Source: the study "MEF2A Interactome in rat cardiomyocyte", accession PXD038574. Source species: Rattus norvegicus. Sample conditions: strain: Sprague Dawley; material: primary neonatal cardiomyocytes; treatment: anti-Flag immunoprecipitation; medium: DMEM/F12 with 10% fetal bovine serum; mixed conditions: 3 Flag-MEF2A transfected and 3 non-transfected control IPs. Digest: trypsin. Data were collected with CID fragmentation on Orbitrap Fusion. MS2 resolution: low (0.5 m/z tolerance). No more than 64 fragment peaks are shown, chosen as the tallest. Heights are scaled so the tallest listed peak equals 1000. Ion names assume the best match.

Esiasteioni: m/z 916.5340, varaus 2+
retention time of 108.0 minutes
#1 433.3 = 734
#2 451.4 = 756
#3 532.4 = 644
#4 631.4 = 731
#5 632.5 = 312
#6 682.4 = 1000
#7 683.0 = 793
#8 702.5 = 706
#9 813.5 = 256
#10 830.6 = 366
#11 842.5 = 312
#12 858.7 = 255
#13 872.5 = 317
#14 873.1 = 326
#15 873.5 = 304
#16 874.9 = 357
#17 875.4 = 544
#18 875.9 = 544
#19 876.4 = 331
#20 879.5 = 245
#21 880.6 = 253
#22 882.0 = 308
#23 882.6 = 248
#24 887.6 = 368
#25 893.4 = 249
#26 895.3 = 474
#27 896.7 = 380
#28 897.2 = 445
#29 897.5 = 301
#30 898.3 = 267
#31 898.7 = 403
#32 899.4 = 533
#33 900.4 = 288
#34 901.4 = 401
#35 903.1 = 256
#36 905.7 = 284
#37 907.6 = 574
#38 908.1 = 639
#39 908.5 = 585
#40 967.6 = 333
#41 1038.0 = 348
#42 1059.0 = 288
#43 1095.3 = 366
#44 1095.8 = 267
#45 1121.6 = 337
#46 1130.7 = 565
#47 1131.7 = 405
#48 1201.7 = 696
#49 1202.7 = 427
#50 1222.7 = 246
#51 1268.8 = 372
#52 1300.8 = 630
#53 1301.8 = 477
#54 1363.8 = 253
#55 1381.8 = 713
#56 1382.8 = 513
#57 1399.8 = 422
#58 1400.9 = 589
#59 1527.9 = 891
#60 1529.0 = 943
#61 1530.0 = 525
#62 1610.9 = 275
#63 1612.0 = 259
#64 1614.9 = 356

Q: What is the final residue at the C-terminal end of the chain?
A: Lysine (K).

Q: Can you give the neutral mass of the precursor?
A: Subtract 1.00728 from the m/z and multiply the result by 2: 1831.053 Da.

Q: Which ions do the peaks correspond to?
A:
433.3 → b1
451.4 → y1
532.4 → b2
631.4 → b3
632.5 → b3 isotope
702.5 → b4
842.5 → b6-H2O
858.7 → y4
907.6 → p-H2O++
1121.6 → b8
1130.7 → y7
1131.7 → y7 isotope
1201.7 → y8
1202.7 → y8 isotope
1268.8 → b9
1300.8 → y9
1301.8 → y9 isotope
1363.8 → b10-H2O
1381.8 → b10
1382.8 → b10 isotope
1399.8 → y10

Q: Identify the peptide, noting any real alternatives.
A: (itraq8)-QVVAGTNFFIK(itraq8)
Estimated confidence: firm, 99%

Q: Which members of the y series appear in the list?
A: y1, y4, y7, y8, y9 and y10.

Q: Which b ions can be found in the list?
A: b1, b2, b3, b4, b8, b9 and b10.